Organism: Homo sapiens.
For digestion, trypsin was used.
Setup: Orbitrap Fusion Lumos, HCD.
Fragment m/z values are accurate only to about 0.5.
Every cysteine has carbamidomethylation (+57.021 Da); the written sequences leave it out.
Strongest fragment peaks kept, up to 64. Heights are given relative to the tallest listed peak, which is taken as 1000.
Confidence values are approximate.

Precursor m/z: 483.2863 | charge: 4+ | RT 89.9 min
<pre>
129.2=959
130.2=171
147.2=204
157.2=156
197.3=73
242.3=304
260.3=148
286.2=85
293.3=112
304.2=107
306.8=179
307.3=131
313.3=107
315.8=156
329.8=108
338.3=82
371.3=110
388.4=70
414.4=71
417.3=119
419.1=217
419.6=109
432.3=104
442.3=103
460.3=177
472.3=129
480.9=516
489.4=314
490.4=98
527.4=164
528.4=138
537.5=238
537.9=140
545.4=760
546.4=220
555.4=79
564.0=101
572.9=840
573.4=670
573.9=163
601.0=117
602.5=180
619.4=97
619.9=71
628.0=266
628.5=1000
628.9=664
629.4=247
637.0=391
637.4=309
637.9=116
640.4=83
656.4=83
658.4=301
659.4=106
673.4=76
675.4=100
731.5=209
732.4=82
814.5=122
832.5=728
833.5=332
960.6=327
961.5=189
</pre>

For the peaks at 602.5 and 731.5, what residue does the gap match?
The step is 129.0; glutamate (E) has residue mass 129.0 and matches it.

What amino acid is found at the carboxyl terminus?
Lysine, K.

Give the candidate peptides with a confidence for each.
{"LKSSELQAIKTELTQIK": 0.99}

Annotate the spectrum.
129.2 -> y1-18, 147.2 -> y1, 242.3 -> b2, 260.3 -> y2, 329.8 -> b6^2, 371.3 -> y3-17, 388.4 -> y3, 480.9 -> y8^2, 489.4 -> y4, 490.4 -> y4 M+1, 527.4 -> b5-18, 537.5 -> y9^2, 545.4 -> b5, 546.4 -> b5 M+1, 564.0 -> y10-18^2 or y15^3, 572.9 -> y10^2, 602.5 -> y5, 637.0 -> y11^2, 640.4 -> b6-18, 658.4 -> b6, 659.4 -> b6 M+1, 731.5 -> y6, 732.4 -> y6 M+1, 814.5 -> y7-18, 832.5 -> y7, 833.5 -> y7 M+1, 960.6 -> y8, 961.5 -> y8 M+1

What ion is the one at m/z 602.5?
Peak at m/z 602.5, assigned y5: the last 5 residues (LTQIK), charge 1+.

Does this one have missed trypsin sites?
It contains 2, located after K2 and K10.

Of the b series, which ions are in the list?
b2, b5 and b6.

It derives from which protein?
RNA-binding protein Raly (RALY, Q9UKM9), residues 182 to 198.